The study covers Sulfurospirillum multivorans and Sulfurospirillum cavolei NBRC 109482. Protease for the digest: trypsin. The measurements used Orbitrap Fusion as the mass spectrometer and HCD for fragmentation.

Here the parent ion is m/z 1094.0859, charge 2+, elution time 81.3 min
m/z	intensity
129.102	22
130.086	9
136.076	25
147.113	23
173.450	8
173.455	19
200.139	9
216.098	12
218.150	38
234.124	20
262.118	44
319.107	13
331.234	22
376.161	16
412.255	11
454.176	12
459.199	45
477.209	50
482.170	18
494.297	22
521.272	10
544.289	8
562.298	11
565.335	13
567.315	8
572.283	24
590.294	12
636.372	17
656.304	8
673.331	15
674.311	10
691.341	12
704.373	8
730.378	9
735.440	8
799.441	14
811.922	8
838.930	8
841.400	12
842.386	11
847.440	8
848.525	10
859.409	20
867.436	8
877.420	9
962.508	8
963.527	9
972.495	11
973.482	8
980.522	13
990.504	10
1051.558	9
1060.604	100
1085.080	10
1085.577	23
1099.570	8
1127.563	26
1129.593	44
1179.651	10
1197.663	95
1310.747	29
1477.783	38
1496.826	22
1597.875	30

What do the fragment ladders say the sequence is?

Precursor m/z 1094.0859, charge 2+, neutral mass 2186.157 Da.

y ladder from the C-terminus, baseline water + proton = 19.018:
y1 147.113: +128.095 = K
y2 218.150: +71.037 = A
y3 331.234: +113.084 = L/I
y4 494.297: +163.063 = Y
y5 565.335: +71.038 = A
y6 636.372: +71.037 = A
y7 735.440: +99.068 = V
y8 848.525: +113.085 = L/I
y10 1060.604: +212.079 = a gap that may be D + P (this step gives no order)
y11 1197.663: +137.059 = H
y12 1310.747: +113.084 = L/I
y13 1496.826: +186.079 = W
y14 1597.875: +101.049 = T
From the last y ion to the intact peptide (MH+): 589.29 = a gap, left open

We read the b series from the N-terminus, starting from a proton (1.007):
b2 262.118: +261.111 = a gap that may be F + N (this step gives no order)
b3 376.161: +114.043 = N
b4 477.209: +101.048 = T
b5 590.294: +113.085 = L/I
b6 691.341: +101.047 = T
b7 877.420: +186.079 = W
b8 990.504: +113.084 = L/I
b9 1127.563: +137.059 = H

What the steps support is [gap 261.111]NTLTWLH[gap 212.079]LVAAYLAK; they leave the rest open. Leu and Ile weigh the same, so both are written L.

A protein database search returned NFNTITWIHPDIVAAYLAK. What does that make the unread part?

261.111: NF, 261.111 by calculation
212.079: PD, 212.080 by calculation
Whole peptide: calculated 2186.152 Da, measured 2186.157.

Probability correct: 0.99
Fragment ions: 129.10: y1-H2O, 130.09: y1-NH3, 136.08: Imm-Y, 147.11: y1, 200.14: y2-H2O, 216.10: int(NT), 218.15: y2, 234.12: a2, 262.12: b2, 331.23: y3, 376.16: b3, 459.20: b4-H2O, 477.21: b4, 494.30: y4, 562.30: a5, 565.34: y5, 567.32: int(PDIVAA), 572.28: b5-H2O, 590.29: b5, 636.37: y6, 673.33: b6-H2O, 674.31: b6-NH3, 691.34: b6, 735.44: y7, 799.44: y14²⁺, 811.92: b14²⁺, 838.93: b15-NH3²⁺, 847.44: b15²⁺, 848.53: y8, 859.41: b7-H2O, 877.42: b7, 962.51: a8, 963.53: y17²⁺, 972.50: b8-H2O, 973.48: b8-NH3, 990.50: b8, 1060.60: y10, 1085.08: precursor-H2O²⁺, 1085.58: precursor-NH3²⁺, 1099.57: a9, 1127.56: b9, 1179.65: y11-H2O, 1197.66: y11, 1310.75: y12, 1496.83: y13, 1597.88: y14